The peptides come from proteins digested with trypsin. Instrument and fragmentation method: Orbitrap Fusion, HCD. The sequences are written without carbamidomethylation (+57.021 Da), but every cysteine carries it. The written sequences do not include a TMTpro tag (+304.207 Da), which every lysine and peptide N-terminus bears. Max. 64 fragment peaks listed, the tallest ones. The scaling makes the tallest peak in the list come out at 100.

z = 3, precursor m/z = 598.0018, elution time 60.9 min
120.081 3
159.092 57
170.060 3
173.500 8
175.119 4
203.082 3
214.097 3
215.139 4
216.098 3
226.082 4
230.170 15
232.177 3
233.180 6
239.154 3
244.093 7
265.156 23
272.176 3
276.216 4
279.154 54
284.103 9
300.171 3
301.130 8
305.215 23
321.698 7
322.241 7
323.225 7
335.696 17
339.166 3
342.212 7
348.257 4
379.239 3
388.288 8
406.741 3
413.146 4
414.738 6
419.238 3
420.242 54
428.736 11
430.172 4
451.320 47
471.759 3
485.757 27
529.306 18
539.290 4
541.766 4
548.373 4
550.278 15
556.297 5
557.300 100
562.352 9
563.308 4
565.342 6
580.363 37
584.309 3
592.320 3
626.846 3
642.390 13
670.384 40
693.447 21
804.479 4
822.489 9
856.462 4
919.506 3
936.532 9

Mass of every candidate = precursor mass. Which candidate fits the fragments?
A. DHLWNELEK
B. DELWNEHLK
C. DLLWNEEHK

A: DHLWNELEK. Matching b and y ions: 14 for A, 2 for B and 2 for C.

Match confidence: confident, 99%
Explained peaks: 159.09 imm W, 216.10 internal-NE-CO, 226.08 internal-NE-H2O, 244.09 internal-NE, 272.18 internal-LW-CO, 279.15 b2++, 300.17 internal-LW, 301.13 internal-WN, 305.22 cleaved tag, 335.70 b3++, 420.24 b1+, 428.74 b4++, 430.17 internal-WNE, 451.32 y1+, 485.76 b5++, 529.31 a2+, 539.29 b2-H2O+, 541.77 b6-NH3++, 550.28 b6++, 557.30 b2+, 562.35 y2-H2O+, 580.36 y2+, 592.32 parent-NH3+++, 642.39 a3+, 670.38 b3+, 693.45 y3+, 804.48 y4-H2O+, 822.49 y4+, 856.46 b4+, 919.51 y5-NH3+, 936.53 y5+